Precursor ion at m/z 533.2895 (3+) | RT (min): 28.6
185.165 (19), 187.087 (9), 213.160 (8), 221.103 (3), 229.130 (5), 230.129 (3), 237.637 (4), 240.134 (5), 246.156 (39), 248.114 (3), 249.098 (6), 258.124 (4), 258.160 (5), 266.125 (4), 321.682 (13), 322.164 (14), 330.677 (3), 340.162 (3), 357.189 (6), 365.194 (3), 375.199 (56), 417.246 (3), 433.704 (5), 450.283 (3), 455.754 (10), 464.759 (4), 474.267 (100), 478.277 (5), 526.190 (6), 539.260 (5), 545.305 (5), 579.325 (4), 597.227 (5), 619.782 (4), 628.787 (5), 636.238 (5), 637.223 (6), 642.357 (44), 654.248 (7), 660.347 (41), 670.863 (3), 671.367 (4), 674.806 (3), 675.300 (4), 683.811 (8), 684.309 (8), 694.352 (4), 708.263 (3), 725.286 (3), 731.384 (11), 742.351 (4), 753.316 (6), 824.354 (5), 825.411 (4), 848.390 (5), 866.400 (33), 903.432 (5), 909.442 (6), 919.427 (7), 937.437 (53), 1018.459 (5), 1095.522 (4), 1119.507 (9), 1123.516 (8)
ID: EKLDKDNIPQLER (prob. 90%)
Theoretical neutral mass: 1596.8471 Da | Intensity explained: 12% | Bond coverage: 5 of 12 | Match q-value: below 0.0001 | Source protein: Sorting nexin MVP1 (CTHT_0072190, G0SFU7) | Residues: 608-620
Fragment matches:
185.165 19 ?
187.087 9 ?
213.160 8 ?
221.103 3 ?
229.130 5 ?
230.129 3 ?
237.637 4 ?
240.134 5 b2-H2O
246.156 39 ?
248.114 3 ?
249.098 6 ?
258.124 4 ?
258.160 5 ?
266.125 4 ?
321.682 13 y5^2
322.164 14 ?
330.677 3 ?
340.162 3 ?
357.189 6 ?
365.194 3 b6^2
375.199 56 ?
417.246 3 y3
433.704 5 ?
450.283 3 ?
455.754 10 ?
464.759 4 ?
474.267 100 ?
478.277 5 ?
526.190 6 ?
539.260 5 ?
545.305 5 y4
579.325 4 ?
597.227 5 ?
619.782 4 ?
628.787 5 ?
636.238 5 ?
637.223 6 ?
642.357 44 y5
654.248 7 ?
660.347 41 ?
670.863 3 y11^2
671.367 4 y11^2 13C
674.806 3 ?
675.300 4 ?
683.811 8 ?
684.309 8 ?
694.352 4 ?
708.263 3 ?
725.286 3 ?
731.384 11 ?
742.351 4 ?
753.316 6 ?
824.354 5 ?
825.411 4 b7-H2O
848.390 5 ?
866.400 33 ?
903.432 5 ?
909.442 6 ?
919.427 7 ?
937.437 53 ?
1018.459 5 ?
1095.522 4 ?
1119.507 9 ?
1123.516 8 ?

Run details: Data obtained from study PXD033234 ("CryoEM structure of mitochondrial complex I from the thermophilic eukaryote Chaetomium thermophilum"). Sample from Thermochaetoides thermophila. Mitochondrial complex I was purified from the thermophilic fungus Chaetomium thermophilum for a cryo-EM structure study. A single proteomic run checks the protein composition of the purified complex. Sample details: material: purified mitochondrial complex I. The digest was prepared with trypsin. Which instrument and fragmentation? Orbitrap Fusion Lumos and HCD.